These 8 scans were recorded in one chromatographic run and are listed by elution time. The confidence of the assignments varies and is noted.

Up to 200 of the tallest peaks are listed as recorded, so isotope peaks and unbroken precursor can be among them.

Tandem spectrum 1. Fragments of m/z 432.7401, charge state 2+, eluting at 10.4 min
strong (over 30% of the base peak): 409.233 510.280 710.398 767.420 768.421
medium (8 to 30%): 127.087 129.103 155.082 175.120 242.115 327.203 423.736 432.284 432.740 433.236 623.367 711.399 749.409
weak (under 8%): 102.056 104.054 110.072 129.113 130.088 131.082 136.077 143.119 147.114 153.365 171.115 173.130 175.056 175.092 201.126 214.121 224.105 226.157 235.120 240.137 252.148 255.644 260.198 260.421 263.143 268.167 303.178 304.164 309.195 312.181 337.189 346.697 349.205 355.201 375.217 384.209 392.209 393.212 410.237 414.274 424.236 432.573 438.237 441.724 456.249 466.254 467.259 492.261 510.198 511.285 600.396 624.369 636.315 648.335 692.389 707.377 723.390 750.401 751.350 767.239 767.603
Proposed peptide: unknown

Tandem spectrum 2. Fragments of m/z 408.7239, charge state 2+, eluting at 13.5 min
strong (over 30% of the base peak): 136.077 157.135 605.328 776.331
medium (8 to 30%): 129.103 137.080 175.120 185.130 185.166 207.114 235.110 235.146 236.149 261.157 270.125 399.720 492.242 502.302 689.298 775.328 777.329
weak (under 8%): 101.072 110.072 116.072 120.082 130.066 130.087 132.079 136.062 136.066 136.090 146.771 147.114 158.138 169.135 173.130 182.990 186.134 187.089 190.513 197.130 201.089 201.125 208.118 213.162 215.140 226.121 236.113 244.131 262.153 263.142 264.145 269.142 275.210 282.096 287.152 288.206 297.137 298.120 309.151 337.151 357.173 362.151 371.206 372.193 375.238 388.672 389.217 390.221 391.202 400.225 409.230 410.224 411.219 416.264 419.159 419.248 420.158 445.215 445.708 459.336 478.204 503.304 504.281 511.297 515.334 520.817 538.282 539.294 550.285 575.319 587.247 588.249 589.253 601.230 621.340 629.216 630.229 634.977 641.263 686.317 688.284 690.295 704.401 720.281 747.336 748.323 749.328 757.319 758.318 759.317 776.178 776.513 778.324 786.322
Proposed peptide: unknown

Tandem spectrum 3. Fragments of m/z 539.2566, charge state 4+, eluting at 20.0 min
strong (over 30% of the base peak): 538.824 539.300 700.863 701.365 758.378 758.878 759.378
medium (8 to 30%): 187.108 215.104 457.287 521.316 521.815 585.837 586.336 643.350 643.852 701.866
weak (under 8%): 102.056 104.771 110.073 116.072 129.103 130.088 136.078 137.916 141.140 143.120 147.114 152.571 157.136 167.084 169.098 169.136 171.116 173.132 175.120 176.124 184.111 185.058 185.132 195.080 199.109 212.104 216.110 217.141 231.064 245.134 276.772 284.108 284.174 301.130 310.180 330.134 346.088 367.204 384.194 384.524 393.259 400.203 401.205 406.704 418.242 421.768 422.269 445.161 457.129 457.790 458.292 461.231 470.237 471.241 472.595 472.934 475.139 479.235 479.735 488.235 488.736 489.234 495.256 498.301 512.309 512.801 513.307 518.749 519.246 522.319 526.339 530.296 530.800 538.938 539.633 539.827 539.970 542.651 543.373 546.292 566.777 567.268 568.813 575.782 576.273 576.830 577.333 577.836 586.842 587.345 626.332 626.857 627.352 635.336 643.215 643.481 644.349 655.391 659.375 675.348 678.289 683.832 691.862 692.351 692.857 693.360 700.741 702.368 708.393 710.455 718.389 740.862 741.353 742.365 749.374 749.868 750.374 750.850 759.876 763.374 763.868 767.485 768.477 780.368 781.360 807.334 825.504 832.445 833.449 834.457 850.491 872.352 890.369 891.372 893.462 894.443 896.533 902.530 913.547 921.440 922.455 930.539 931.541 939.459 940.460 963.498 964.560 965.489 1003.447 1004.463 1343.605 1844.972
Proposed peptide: no peptide assigned

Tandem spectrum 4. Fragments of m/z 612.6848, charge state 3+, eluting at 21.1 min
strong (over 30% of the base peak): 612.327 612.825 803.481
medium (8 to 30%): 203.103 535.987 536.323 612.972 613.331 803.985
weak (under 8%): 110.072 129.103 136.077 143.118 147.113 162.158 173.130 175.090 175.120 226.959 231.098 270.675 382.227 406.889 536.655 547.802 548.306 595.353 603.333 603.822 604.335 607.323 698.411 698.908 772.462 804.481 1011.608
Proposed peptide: TEPLLRDPAAQELVKR
Estimated probability: 85%
Alternatives: nothing close
Marked peaks: 175.120 is y1 | 772.462 is y6 | 1011.608 is y9 | 698.411 is y12^2 | 803.481 is y14^2 | 535.987 is y14^3 | 231.098 is b2 | 203.103 is a2 | 536.323 is y14^3 M+1 | 536.655 is y14^3 M+2 | 698.908 is y12^2 M+1 | 803.985 is y14^2 M+1 | 804.481 is y14^2 M+2

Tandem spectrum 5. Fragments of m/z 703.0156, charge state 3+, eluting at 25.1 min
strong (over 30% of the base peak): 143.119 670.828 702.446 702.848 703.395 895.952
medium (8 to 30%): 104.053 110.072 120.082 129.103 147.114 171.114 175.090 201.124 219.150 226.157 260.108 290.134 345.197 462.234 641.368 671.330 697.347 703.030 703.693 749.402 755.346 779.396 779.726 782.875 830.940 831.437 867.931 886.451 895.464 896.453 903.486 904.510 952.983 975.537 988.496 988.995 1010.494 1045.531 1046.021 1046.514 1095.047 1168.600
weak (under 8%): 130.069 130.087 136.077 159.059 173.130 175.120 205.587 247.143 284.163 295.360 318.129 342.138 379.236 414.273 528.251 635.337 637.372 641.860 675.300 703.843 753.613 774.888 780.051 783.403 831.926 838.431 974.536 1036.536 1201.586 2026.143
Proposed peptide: MWEYTDKVRDHFLNPR
Estimated probability: 90%
Alternatives: nothing close
Marked peaks: 175.120 is y1 | 641.368 is y10^2 | 749.402 is y12^2 | 830.940 is y13^2 | 895.464 is y14^2 | 988.496 is y15^2 | 318.129 is b2 | 1036.536 is y8-H2O | 886.451 is y14-H2O^2 | 290.134 is a2 | 697.347 is precursor-NH3^3 | 104.053 is imm M | 110.072 is imm H | 120.082 is imm F | 136.077 is imm Y | 831.437 is y13^2 M+1 | 988.995 is y15^2 M+1

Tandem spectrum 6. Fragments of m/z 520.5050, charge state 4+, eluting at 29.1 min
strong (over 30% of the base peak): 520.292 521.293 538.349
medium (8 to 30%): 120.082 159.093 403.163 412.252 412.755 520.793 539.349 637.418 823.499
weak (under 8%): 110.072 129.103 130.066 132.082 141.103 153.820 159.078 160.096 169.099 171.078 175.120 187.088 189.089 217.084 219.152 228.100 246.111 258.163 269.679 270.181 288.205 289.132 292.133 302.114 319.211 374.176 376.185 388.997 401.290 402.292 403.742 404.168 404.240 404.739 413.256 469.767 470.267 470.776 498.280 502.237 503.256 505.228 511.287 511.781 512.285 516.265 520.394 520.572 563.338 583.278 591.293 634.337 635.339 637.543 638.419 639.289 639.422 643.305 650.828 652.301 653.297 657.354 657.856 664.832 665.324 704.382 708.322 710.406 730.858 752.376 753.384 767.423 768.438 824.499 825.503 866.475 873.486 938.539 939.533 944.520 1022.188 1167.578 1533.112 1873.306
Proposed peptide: WFSKKDYPEFVFEDNK
Estimated probability: 80%
Alternatives: nothing close
Marked peaks: 376.185 is y3 | 505.228 is y4 | 652.301 is y5 | 591.293 is b9^2 | 664.832 is b10^2 | 129.103 is y1-H2O | 120.082 is imm F | 159.093 is imm W | 160.096 is imm W M+1
Likely also present: TDWVHLLR (2+, m/z 520.29): 175.120 is y1 | 217.084 is b2 | 288.205 is y2 | 401.290 is y3 | 403.163 is b3 | 502.237 is b4 | 538.349 is y4 | 637.418 is y5 | 823.499 is y6

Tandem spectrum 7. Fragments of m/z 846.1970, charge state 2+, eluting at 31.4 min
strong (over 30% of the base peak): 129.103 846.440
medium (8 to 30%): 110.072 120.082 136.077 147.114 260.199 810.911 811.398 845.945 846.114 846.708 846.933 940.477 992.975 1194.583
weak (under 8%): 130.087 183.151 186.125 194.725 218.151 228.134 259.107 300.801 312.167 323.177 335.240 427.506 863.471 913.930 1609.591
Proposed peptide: unidentified

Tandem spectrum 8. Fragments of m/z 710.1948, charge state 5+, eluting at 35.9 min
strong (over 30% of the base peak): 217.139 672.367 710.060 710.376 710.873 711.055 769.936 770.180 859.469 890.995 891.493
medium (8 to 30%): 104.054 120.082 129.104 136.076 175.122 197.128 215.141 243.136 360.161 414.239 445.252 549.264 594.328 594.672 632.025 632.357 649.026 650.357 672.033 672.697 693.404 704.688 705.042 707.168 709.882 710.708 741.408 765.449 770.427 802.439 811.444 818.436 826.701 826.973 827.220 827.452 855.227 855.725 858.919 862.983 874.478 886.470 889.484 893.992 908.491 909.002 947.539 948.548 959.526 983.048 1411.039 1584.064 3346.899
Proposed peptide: not identified

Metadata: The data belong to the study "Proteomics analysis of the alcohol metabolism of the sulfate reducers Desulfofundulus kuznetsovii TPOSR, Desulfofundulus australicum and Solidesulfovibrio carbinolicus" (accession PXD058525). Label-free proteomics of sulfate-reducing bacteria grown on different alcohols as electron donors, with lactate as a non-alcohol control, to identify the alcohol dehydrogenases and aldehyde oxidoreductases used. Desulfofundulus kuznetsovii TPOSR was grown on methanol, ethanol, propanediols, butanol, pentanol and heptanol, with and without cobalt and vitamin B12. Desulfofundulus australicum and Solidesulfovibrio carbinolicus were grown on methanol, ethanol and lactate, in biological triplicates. Conditions of this sample: material: cells; genotype: wild type; treatment: electron donor: ethanol; dose: 20 mM; medium: sulfate basal medium with cobalt and vitamin B12; time: mid-exponential phase. Enzyme used for proteolysis: trypsin. Spectra were acquired by HCD fragmentation; the instrument was Orbitrap Exploris 480.